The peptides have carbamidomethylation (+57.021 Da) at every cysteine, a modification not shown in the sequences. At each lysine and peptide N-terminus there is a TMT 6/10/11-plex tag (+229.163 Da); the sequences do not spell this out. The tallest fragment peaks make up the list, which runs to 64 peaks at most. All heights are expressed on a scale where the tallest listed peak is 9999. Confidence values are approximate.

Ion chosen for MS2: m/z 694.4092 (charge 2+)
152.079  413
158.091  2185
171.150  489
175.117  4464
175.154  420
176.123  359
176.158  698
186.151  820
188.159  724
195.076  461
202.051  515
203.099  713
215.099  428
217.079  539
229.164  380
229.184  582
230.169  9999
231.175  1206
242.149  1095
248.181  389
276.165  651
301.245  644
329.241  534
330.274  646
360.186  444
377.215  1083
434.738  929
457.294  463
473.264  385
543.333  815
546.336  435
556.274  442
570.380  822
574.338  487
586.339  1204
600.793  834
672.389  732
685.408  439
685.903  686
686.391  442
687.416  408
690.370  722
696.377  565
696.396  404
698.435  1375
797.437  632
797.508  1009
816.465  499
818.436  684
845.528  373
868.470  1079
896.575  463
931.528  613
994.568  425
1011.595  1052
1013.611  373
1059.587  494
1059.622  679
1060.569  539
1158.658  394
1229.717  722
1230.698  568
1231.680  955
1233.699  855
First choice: VQLQVVDTTR
Match probability: 99%
Modifications: only the fixed ones
Elemental formula: C57[13C]4H107N16[15N]O19
Calculated monoisotopic mass: 1386.8034 Da
Mass error: +0.3 ppm
Explained intensity: 53%
Backbone bonds with an ion: 9 of 9
Measured neutral mass: 1386.804 Da
Order not shown by the fragments: none
Fragment matches:
152.079  413 ?
158.091  2185 y1-NH3
171.150  489 ?
175.117  4464 y1
175.154  420 ?
176.123  359 y1 isotope
176.158  698 ?
186.151  820 ?
188.159  724 ?
195.076  461 ?
202.051  515 ?
203.099  713 ?
215.099  428 ?
217.079  539 ?
229.164  380 ?
229.184  582 ?
230.169  9999 whole tag
231.175  1206 ?
242.149  1095 ?
248.181  389 ?
276.165  651 y2
301.245  644 a1
329.241  534 b1
330.274  646 ?
360.186  444 y3-NH3
377.215  1083 y3
434.738  929 ?
457.294  463 b2
473.264  385 ?
543.333  815 ?
546.336  435 ?
556.274  442 ?
570.380  822 b3
574.338  487 ?
586.339  1204 ?
600.793  834 ?
672.389  732 ?
685.408  439 precursor-H2O++
685.903  686 precursor-NH3++
686.391  442 ?
687.416  408 ?
690.370  722 y6
696.377  565 ?
696.396  404 ?
698.435  1375 b4
797.437  632 ?
797.508  1009 b5
816.465  499 ?
818.436  684 y7
845.528  373 ?
868.470  1079 ?
896.575  463 b6
931.528  613 y8
994.568  425 b7-NH3
1011.595  1052 b7
1013.611  373 ?
1059.587  494 y9
1059.622  679 ?
1060.569  539 ?
1158.658  394 ?
1229.717  722 ?
1230.698  568 ?
1231.680  955 ?
1233.699  855 ?

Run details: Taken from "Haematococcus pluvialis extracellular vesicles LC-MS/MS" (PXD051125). Sample conditions: organism: Haematococcus pluvialis; material: extracellular vesicles from culture medium; treatment: high light (350 µmol/m2/s) and sodium acetate (45 mM) stress; extract: exosome protein extraction kit, tryptic peptides; method: TMT labelling, HPLC fractionation, LC-MS/MS. Peptides were generated by digestion with trypsin.